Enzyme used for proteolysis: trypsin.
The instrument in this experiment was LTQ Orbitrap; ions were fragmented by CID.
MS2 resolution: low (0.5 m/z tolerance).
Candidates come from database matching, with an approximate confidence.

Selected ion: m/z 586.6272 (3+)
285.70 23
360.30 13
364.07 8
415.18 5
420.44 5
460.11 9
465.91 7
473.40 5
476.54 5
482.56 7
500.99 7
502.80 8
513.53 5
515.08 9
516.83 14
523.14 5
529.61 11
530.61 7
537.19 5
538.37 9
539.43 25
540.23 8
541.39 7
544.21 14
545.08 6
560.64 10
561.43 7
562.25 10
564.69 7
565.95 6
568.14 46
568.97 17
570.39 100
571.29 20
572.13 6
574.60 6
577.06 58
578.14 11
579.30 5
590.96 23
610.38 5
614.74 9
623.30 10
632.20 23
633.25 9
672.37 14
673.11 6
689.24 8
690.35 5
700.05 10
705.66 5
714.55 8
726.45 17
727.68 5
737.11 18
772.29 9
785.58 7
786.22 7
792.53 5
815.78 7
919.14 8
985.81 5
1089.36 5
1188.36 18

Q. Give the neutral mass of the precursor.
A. The neutral mass is 1756.860 Da, from (m/z − 1.00728) × 3.

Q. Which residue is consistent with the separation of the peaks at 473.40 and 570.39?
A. Here the gap is 96.99, a match for proline (P) with its residue mass of 97.05.

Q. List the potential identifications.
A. GIPM(ox)M(ox)NQDIGVPLGQR (highly likely)

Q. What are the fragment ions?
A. 360.30: y(3) | 473.40: y(4) | 570.39: y(5) | 285.70: y(5)++ | 726.45: y(7) | 420.44: y(8)++ | 672.37: y(12)++ | 415.18: b(4) | 562.25: b(5) | 460.11: b(8)++ | 516.83: b(9)++ | 1089.36: b(10) | 700.05: b(13)++ | 792.53: b(15)++ | 737.11: y(13)-H2O++ | 544.21: b(5)-H2O | 545.08: b(5)-H2O iso1 | 571.29: y(5) iso1

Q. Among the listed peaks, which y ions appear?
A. y3, y4, y5, y7, y8 and y12.

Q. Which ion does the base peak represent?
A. The ion observed at m/z 570.39 is y(5). It represents the last 5 residues (PLGQR), charge 1+.

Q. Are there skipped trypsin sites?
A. The peptide contains none.